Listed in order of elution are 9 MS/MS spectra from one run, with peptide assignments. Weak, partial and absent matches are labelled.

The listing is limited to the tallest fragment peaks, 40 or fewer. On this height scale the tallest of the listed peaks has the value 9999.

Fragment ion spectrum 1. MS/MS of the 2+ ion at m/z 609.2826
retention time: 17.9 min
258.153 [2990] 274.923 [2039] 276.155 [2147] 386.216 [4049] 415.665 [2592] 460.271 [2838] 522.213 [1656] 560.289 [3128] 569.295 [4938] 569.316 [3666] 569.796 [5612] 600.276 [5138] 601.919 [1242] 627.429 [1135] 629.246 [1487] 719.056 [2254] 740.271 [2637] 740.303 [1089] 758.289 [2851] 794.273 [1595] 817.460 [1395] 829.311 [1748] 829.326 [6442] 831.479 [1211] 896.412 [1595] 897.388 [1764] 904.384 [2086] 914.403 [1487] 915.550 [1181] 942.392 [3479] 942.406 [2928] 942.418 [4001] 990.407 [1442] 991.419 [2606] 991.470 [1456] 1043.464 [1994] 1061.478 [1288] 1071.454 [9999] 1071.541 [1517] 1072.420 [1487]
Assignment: RASAY(ph)EALEK (prob. 0.99)
Calculated monoisotopic mass: 1216.5489 Da
Error: +1.4 ppm
Bonds covered: 6 of 9
Labelled peaks:
m/z 276.155: y2+
m/z 386.216: b4+
m/z 629.246: b5+
m/z 758.289: b6+
m/z 829.326: b7+
m/z 942.406: b8+
m/z 1071.454: b9+
m/z 740.271: b6-H2O+
m/z 1043.464: a9+
m/z 560.289: precursor-H3PO4++
m/z 600.276: precursor-H2O++

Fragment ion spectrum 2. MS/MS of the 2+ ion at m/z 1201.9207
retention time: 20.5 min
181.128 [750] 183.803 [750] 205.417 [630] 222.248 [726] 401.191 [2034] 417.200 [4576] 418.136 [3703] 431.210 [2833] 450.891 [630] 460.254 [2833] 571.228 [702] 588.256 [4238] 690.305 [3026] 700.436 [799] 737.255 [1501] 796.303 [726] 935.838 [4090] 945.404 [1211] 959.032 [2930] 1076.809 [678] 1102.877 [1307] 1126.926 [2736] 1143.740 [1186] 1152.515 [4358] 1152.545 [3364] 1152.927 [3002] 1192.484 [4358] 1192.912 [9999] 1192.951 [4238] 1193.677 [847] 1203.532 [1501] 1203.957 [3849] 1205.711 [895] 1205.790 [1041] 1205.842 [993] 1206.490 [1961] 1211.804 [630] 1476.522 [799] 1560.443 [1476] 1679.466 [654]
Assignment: ESSITSC(cam)C(cam)STSS(ph)C(cam)DADDEGVR (prob. 0.30) or ESSITSC(cam)C(cam)STS(ph)SC(cam)DADDEGVR (prob. 0.20) or ESSITSC(cam)C(cam)ST(ph)SSC(cam)DADDEGVR (prob. 0.05)
These differ only in where the modification sits.
Labelled peaks, taking the likeliest candidate:
m/z 460.254: y4+
m/z 690.305: y6+
m/z 417.200: b4+
m/z 1152.927: precursor-H3PO4++
m/z 1192.912: precursor-H2O++

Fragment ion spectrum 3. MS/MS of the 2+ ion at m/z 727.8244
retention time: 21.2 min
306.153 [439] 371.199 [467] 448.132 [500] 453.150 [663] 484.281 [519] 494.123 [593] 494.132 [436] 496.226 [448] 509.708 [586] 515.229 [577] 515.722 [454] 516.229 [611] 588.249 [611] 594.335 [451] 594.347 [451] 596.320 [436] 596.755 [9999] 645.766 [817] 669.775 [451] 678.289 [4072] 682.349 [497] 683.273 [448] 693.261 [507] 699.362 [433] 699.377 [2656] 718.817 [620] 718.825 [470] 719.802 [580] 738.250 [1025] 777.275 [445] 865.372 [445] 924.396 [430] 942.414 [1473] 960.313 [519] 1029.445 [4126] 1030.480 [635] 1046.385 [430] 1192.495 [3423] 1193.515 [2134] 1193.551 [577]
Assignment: VYYSY(ph)SQISHK (prob. 0.99)
Calculated monoisotopic mass: 1453.6279 Da
Error: +4.4 ppm
Bonds covered: 7 of 10
Labelled peaks:
m/z 371.199: y3+
m/z 484.281: y4+
m/z 699.377: y6+
m/z 942.414: y7+
m/z 1029.445: y8+
m/z 515.229: y8++
m/z 1192.495: y9+
m/z 596.755: y9++
m/z 678.289: y10++
m/z 594.335: y5-H2O+
m/z 682.349: y6-NH3+
m/z 924.396: y7-H2O+
m/z 588.249: y9-NH3++
m/z 669.775: y10-NH3++
m/z 738.250: b5-H2O+
m/z 645.766: b10-H2O++
m/z 718.817: precursor-H2O++
m/z 494.132: internal-YSY(ph)

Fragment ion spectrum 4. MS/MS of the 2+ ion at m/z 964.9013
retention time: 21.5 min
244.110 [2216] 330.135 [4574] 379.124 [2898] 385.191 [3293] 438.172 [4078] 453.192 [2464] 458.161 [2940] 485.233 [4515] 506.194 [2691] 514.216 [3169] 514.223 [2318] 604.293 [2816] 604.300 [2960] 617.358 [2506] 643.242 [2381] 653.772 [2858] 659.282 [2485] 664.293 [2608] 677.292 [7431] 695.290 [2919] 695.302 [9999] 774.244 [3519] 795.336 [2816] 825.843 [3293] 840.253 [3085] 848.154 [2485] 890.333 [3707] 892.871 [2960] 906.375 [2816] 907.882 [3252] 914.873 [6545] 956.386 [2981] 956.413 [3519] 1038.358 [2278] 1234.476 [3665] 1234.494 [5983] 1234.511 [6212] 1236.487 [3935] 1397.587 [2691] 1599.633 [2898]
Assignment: NQSTTYPVY(ph)TESTDDK (prob. 0.90)
Calculated monoisotopic mass: 1927.7724 Da
Error: +8.1 ppm
Bonds covered: 5 of 15
Labelled peaks:
m/z 795.336: y7+
m/z 1038.358: y8+
m/z 1234.494: y10+
m/z 1599.633: y13+
m/z 907.882: y15++
m/z 330.135: b3+
m/z 695.302: b6+
m/z 514.223: b5-H2O+
m/z 677.292: b6-H2O+
m/z 956.386: precursor-NH3++

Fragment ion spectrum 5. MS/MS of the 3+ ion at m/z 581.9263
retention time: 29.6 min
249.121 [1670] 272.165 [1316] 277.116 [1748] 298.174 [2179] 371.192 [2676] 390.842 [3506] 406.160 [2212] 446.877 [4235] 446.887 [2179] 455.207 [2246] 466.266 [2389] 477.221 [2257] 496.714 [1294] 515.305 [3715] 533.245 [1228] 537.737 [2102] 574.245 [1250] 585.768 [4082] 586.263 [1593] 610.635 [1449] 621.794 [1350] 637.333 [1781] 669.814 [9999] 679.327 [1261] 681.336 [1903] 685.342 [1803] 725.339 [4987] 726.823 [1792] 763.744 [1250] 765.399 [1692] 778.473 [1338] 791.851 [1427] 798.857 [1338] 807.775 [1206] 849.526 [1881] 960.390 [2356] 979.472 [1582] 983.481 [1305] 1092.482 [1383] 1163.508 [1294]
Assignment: FEEPAPLSY(ph)DSRPR (prob. 0.75) or FEEPAPLS(ph)YDSRPR (prob. 0.15)
These differ only in where the modification sits.
Labelled peaks, taking the likeliest candidate:
m/z 515.305: y4+
m/z 960.390: y7+
m/z 585.768: y9++
m/z 669.814: y11++
m/z 446.877: y11+++
m/z 798.857: y13++
m/z 277.116: b2+
m/z 406.160: b3+
m/z 574.245: b5+
m/z 725.339: y12-H2O++
m/z 249.121: a2+
m/z 298.174: internal-PLS
m/z 466.266: internal-PAPLS

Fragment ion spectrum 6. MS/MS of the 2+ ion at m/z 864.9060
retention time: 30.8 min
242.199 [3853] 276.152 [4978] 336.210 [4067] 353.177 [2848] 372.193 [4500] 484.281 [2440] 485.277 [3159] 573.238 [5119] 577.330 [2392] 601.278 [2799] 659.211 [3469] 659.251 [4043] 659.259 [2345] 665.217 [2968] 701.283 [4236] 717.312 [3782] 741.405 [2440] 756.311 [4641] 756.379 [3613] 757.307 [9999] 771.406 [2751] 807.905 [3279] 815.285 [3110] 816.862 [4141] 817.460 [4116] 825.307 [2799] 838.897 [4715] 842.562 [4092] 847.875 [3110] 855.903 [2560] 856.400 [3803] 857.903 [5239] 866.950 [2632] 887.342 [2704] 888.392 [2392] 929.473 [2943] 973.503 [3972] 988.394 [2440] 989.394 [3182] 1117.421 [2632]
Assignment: KLQLEETMPSPY(ph)GR (prob. 0.90)
Calculated monoisotopic mass: 1727.7954 Da
Error: +1.2 ppm
Bonds covered: 5 of 13
Labelled peaks:
m/z 659.251: y5+
m/z 756.311: y6+
m/z 887.342: y7+
m/z 988.394: y8+
m/z 1117.421: y9+
m/z 741.405: b6+
m/z 973.503: b8+
m/z 855.903: precursor-H2O++
m/z 856.400: precursor-NH3++

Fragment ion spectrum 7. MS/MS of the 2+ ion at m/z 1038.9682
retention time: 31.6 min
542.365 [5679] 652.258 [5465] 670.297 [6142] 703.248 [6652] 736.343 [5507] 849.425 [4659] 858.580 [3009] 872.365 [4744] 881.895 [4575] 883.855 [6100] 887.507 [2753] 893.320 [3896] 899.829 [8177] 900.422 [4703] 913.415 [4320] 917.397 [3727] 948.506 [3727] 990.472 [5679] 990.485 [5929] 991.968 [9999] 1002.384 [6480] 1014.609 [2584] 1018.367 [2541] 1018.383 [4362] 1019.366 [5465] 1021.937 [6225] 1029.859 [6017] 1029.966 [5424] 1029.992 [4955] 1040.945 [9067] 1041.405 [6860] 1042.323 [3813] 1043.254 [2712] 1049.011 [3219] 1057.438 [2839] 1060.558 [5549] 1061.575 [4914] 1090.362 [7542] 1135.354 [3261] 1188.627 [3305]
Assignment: LSDTTEY(ph)QPILSSYSHR (prob. 0.50) or LS(ph)DTTEYQPILSSYSHR (prob. 0.05)
These differ only in where the modification sits.
Labelled peaks, taking the likeliest candidate:
m/z 736.343: y6+
m/z 849.425: y7+
m/z 1018.383: b8+
m/z 1029.966: precursor-H2O++

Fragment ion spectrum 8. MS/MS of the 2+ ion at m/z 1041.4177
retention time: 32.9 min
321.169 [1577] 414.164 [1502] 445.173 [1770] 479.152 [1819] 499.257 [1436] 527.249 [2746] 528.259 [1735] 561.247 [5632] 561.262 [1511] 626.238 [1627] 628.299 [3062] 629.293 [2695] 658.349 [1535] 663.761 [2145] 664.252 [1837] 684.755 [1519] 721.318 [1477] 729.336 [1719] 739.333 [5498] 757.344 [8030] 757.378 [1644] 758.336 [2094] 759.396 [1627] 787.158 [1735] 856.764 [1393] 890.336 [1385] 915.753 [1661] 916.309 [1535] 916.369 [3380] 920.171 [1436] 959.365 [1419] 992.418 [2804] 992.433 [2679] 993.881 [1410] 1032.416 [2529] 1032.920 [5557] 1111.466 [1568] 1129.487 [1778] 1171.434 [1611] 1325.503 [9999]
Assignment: YSYLTEPGMSPQS(ph)PC(cam)ER (prob. 0.85) or YSYLTEPGMS(ph)PQSPC(cam)ER (prob. 0.10)
These differ only in where the modification sits.
Calculated monoisotopic mass: 2080.8271 Da
Error: -3.0 ppm
Bonds covered: 8 of 16
Labelled peaks, taking the likeliest candidate:
m/z 561.247: y4+
m/z 1171.434: y9+
m/z 1325.503: y11+
m/z 916.369: y15++
m/z 414.164: b3+
m/z 527.249: b4+
m/z 628.299: b5+
m/z 757.344: b6+
m/z 1129.487: b10+
m/z 758.336: y6-H3PO4+
m/z 739.333: b6-H2O+
m/z 1111.466: b10-H2O+
m/z 499.257: a4+
m/z 992.433: precursor-H3PO4++
m/z 1032.416: precursor-H2O++
m/z 1032.920: precursor-NH3++

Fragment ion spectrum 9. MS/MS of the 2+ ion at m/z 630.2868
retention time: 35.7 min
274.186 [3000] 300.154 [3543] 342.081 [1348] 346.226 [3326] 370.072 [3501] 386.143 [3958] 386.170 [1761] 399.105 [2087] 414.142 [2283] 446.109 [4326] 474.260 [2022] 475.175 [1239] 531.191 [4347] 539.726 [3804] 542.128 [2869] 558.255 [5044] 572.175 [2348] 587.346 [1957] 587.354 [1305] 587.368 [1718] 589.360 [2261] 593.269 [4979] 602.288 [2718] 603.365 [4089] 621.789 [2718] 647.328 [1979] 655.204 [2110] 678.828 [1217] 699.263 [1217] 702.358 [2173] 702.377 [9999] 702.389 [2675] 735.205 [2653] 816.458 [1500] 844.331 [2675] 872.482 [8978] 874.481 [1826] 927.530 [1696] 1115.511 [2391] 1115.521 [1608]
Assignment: GSY(ph)GLDLEAVR (prob. 0.99)
Calculated monoisotopic mass: 1258.5595 Da
Error: -0.3 ppm
Bonds covered: 5 of 10
Labelled peaks:
m/z 274.186: y2+
m/z 587.354: y5+
m/z 702.377: y6+
m/z 872.482: y8+
m/z 1115.511: y9+
m/z 558.255: y9++
m/z 300.154: internal-EAV
m/z 414.142: internal-Y(ph)GL

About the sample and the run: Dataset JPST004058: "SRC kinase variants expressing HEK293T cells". The sample is from Homo sapiens. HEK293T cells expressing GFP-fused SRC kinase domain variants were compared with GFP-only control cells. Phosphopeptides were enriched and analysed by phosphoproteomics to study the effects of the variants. Sample details: strain: HEK293T; material: cell lysate; extract: TiO2 phosphopeptide enrichment. The protease here was trypsin.